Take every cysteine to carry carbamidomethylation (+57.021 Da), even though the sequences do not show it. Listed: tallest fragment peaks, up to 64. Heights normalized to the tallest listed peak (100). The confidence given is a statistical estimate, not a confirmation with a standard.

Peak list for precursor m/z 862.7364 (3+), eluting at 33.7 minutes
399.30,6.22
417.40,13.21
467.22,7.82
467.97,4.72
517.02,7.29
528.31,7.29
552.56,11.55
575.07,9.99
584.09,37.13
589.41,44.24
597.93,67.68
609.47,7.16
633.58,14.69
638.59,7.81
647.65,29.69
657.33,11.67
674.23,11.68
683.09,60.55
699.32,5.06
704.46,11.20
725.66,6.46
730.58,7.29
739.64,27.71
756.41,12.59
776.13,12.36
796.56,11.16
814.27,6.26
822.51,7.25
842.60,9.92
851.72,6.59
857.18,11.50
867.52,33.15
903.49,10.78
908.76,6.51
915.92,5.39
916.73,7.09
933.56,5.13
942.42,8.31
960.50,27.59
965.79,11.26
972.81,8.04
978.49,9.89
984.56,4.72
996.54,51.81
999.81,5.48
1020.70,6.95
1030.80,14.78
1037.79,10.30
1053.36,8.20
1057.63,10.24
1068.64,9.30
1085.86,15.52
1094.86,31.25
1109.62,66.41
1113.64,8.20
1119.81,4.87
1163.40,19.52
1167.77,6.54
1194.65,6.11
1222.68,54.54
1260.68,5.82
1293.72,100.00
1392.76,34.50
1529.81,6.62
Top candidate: CTHEEVFGPHVALLEYDGDIER [99%]
Modified residues: only the fixed ones | Calculated mass: 2585.1857 Da | Precursor mass error: +0.7 ppm | Matched intensity: 76% | Cleavages seen: 16 of 21 | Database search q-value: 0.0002 | Precursor neutral mass: 2585.187 Da
Matched peaks: y3 at 417.40 | b4 at 528.31 | y5 at 589.41 | b10++ at 597.93 | y11++ or b11++ at 647.65 | b5 at 657.33 | b12++ at 683.09 | y6 at 704.46 | b13-H2O++ at 730.58 | b13++ at 739.64 | b6 at 756.41 | y20+++ at 776.13 | y14++ at 814.27 | y15++ at 842.60 | b15-H2O++ at 851.72 | precursor-H2O+++ at 857.18 | y7 at 867.52 | b7 at 903.49 | y16++ at 915.92 | b8-H2O or b16++ at 942.42 | b8 at 960.50 | y17++ at 965.79 | y8-H2O at 978.49 | y8 at 996.54 | b17++ at 999.81 | b9 at 1057.63 | b19++ or y19-H2O++ at 1085.86 | y19++ at 1094.86 | y9 at 1109.62 | y20++ at 1163.40 | b10 at 1194.65 | y10 at 1222.68 | y11 or b11 at 1293.72 | y12 at 1392.76 | y13 at 1529.81

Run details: Sample conditions: run type: fraction series; organism: Candidatus Nanohaloarchaeum antarcticus with Halorubrum lacusprofundi (enrichment co-culture); material: cells (whole cell protein extract); extract: SDS-PAGE gel slice, in-gel trypsin digest; fraction: gel slice 52-95 kDa. enzyme=trypsin. What were the spectra measured on? Orbitrap Fusion Lumos. Low-resolution MS/MS; allow 0.5 m/z on fragment masses.